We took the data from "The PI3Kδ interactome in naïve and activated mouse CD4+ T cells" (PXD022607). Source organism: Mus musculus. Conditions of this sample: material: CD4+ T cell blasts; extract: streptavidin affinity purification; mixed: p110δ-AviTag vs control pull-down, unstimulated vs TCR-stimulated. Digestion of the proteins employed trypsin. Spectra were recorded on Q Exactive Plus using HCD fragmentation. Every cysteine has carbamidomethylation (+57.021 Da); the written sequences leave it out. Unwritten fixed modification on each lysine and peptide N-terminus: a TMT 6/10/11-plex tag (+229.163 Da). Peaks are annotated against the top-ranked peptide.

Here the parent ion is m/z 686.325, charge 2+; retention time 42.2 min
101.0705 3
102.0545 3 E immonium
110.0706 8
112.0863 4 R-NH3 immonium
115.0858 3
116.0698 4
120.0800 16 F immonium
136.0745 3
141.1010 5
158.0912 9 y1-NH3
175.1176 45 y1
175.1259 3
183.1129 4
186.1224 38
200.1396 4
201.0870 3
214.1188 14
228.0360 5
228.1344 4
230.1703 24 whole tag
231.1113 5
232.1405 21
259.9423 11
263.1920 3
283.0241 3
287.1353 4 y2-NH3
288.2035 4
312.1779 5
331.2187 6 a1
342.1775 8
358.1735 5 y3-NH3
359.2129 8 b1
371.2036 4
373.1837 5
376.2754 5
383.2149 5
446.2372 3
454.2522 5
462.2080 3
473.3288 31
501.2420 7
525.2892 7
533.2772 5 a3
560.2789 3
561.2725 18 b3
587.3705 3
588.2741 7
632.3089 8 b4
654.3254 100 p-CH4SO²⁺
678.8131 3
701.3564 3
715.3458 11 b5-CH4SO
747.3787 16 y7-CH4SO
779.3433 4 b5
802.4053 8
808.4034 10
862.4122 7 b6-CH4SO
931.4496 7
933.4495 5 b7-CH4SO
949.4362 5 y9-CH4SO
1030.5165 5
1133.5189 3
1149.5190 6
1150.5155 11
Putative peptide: ESDAM[Oxidation]FAAER
P(correct): 0.99
Modified residues: oxidation on M5; Protein match: Hepatocyte growth factor-regulated tyrosine kinase substrate (Hgs, Q99LI8); Position in protein: 147-156; Protein's organism: Mus musculus; Measured neutral mass: 1370.635 Da